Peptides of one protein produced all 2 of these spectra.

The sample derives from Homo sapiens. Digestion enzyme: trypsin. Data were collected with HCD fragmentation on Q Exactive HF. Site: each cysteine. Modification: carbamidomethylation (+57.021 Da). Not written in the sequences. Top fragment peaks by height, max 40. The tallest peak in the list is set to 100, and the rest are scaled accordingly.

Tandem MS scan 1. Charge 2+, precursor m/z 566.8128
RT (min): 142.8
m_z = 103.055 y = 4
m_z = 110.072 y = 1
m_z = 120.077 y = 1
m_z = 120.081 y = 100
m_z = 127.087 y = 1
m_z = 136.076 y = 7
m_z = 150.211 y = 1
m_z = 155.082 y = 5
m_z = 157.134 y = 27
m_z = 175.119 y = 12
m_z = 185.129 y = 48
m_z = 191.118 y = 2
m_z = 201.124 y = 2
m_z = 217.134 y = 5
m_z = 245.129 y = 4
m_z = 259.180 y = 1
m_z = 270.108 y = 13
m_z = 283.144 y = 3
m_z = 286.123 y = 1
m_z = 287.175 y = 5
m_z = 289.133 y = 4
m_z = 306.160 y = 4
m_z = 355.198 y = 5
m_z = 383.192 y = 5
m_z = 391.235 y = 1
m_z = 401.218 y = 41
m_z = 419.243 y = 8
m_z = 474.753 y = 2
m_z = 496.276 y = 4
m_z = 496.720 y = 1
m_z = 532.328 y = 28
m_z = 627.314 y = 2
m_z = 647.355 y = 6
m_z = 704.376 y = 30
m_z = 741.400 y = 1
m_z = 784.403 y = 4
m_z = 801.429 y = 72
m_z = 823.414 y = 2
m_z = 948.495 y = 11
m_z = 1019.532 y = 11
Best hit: IAFPGDILMR
Match probability: 0.99
Fragment matches:
120.08 → imm. F
127.09 → internal PG-28
155.08 → internal PG
157.13 → a2
175.12 → y1
185.13 → b2
217.13 → internal FP-28
245.13 → internal FP
270.11 → internal PGD
289.13 → y2-17
306.16 → y2
383.19 → internal PGDI
401.22 → y7^2
419.24 → y3
474.75 → y8^2
496.28 → internal PGDIL
532.33 → y4
627.31 → internal PGDILM
647.36 → y5
704.38 → y6
784.40 → y7-17
801.43 → y7
948.50 → y8
1019.53 → y9

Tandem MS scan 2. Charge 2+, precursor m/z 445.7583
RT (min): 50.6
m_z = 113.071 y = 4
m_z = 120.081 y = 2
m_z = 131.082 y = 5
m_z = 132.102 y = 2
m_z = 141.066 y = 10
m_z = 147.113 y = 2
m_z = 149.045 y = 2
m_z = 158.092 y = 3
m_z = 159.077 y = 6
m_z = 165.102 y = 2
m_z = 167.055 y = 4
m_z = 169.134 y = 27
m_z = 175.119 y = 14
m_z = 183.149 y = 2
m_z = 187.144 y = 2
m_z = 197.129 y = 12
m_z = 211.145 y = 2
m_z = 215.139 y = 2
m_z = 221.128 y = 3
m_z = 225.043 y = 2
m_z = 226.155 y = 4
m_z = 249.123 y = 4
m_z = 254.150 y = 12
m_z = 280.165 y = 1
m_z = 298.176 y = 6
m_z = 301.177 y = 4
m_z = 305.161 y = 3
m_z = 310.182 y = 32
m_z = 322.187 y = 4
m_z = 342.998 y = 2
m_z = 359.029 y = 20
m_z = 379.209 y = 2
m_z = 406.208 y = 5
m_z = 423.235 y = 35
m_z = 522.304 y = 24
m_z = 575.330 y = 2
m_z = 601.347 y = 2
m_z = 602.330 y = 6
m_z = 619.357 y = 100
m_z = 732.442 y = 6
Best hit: GTLPVTFR
Match probability: 0.99
Fragment matches:
120.08 → imm. F
131.08 → a2
141.07 → b2-18
158.09 → y1-17
159.08 → b2
169.13 → internal PV-28
175.12 → y1
183.15 → internal LP-28
187.14 → internal TL-28
197.13 → internal PV
211.15 → internal LP
215.14 → internal TL
221.13 → internal TF-28
249.12 → internal TF
254.15 → b3-18
280.17 → internal PVT-18
298.18 → internal PVT
301.18 → y5-18^2
305.16 → y2-17
310.18 → y5^2
322.19 → y2
406.21 → y3-17
423.24 → y3
522.30 → y4
601.35 → y5-18
602.33 → y5-17
619.36 → y5
732.44 → y6

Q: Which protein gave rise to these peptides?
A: Excitatory amino acid transporter 2 (SLC1A2, P43004).

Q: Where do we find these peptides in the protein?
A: IAFPGDILMR (78-87), GTLPVTFR (366-373).

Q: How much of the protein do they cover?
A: 18 out of 574 residues (3%).